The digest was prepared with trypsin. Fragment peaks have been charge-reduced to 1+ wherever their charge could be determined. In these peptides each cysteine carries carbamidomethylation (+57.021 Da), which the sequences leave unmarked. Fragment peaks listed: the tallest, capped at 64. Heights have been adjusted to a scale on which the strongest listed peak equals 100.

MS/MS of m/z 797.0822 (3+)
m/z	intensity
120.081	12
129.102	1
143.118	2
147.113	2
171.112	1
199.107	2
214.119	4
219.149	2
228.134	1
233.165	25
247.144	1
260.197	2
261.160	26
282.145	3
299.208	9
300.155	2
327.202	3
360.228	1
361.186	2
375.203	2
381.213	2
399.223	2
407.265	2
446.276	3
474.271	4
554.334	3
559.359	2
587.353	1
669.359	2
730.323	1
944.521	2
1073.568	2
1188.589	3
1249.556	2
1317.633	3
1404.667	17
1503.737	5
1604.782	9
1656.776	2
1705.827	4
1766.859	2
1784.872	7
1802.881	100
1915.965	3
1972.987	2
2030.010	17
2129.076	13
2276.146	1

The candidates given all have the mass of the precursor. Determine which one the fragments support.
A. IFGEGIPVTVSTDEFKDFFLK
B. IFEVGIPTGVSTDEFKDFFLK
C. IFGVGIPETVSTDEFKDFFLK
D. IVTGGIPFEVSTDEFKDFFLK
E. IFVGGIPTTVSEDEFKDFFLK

Choice E (IFVGGIPTTVSEDEFKDFFLK).

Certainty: 99%
Marked peaks:
147.113 y(1)
260.197 y(2)
407.265 y(3)
554.334 y(4)
669.359 y(5)
944.521 y(7)
1073.568 y(8)
1188.589 y(9)
1317.633 y(10)
1404.667 y(11)
1503.737 y(12)
1604.782 y(13)
1705.827 y(14)
1802.881 y(15)
1915.965 y(16)
1972.987 y(17)
2030.010 y(18)
2129.076 y(19)
2276.146 y(20)
261.160 b(2)
360.228 b(3)
474.271 b(5)
587.353 b(6)
129.102 y(1)-H2O
1784.872 y(15)-H2O
233.165 a(2)
446.276 a(5)
559.359 a(6)
143.118 int(GI-CO)
171.112 int(GI)
199.107 int(PT)
214.119 int(VGG)
219.149 int(FV-CO)
228.134 int(GGI)
247.144 int(FV)
282.145 int(PTT-H2O)
300.155 int(PTT)
327.202 int(VGGI)
361.186 int(FVGG)
399.223 int(PTTV)
120.081 imm F